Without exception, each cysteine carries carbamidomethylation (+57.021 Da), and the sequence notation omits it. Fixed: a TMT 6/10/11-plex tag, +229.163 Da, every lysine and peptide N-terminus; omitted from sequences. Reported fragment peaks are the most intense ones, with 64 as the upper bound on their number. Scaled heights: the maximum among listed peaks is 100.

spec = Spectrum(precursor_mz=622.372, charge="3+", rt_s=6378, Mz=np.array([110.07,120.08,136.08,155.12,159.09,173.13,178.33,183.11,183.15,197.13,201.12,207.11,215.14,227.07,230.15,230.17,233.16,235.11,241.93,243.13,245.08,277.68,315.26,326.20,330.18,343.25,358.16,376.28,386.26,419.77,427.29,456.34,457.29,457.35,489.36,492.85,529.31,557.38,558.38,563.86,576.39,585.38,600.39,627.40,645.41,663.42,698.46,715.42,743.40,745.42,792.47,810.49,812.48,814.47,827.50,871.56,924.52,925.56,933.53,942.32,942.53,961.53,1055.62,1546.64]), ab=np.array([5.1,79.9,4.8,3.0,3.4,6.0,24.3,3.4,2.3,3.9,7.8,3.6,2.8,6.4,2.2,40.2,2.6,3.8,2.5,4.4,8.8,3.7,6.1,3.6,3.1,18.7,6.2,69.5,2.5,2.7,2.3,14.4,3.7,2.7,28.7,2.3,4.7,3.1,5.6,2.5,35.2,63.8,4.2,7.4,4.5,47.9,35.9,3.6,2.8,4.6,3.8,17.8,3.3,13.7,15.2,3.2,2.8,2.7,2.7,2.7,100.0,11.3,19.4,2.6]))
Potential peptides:
  ILEIEDLFSSLK (prob. 0.99)
Modifications: only the fixed ones
Molecular formula: C81[13C]8H147N15[15N]2O25
Calculated monoisotopic mass: 1864.0963 Da
Matched intensity: 81%
Backbone bonds with an ion: 11 of 11
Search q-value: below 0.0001
Observed mass: 1864.094 Da
Stretches of unproven order: none
Fragment assignments:
immonium F	120.08
int(SL-CO)	173.13
int(SL-H2O)	183.11
int(SL)	201.12
int(FS-CO)	207.11
int(LE-CO)	215.14
int(ED-H2O)	227.07
intact tag	230.17
int(FS)	235.11
int(LE)	243.13
int(ED)	245.08
a1	315.26
b1	343.25
int(IED)	358.16
y1	376.28
b2	456.34
y2	489.36
a3	557.38
y3-H2O	558.38
y3	576.39
b3	585.38
y4-H2O	645.41
y4	663.42
b4	698.46
y5	810.49
b5	827.50
b6-H2O	924.52
b6	942.53
b7	1055.62

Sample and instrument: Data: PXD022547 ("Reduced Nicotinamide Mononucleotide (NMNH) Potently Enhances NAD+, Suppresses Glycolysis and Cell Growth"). The sample was taken from Homo sapiens. Recorded for this sample: material: cultured cells. Cleaved with trypsin. Fragmentation was carried out by HCD, with Orbitrap Fusion Lumos as the instrument.